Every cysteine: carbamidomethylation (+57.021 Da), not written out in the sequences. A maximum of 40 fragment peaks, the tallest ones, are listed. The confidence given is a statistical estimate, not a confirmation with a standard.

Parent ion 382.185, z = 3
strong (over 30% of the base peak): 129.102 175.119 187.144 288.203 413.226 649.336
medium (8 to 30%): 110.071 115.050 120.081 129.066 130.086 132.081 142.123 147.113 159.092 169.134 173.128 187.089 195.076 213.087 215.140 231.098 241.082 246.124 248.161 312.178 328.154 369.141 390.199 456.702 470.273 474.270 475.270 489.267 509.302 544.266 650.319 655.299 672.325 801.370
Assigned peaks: [(110.07, "imm. H"), (175.12, "y1"), (187.14, "a2"), (215.14, "b2"), (312.18, "y2"), (328.15, "y5-NH3(2+)"), (413.23, "y3"), (456.70, "y7-H2O(2+)"), (544.27, "y4"), (655.30, "y5-NH3"), (672.33, "y5"), (801.37, "y6")]
Match: TIEEQMTHR
Match probability: 0.99
Chemical formula: C46H77N15O17S
Intensity explained: 40%
Source protein: Isoform 3 of Dystonin (DST, Q03001-3)
Residues: 1727-1735
Organism: Homo sapiens
Order not fixed by the main ion series: T1-I2

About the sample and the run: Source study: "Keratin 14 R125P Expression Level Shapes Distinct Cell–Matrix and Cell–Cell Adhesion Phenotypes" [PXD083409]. Material from Homo sapiens was analysed. The sample: material: integrin adhesion complexes from keratinocytes; time: 72 h culture; extract: DTBP-crosslinked integrin adhesion complex isolation, in-gel trypsin digestion. Enzymatic digestion was performed using trypsin. Source instrument: Q Exactive HF.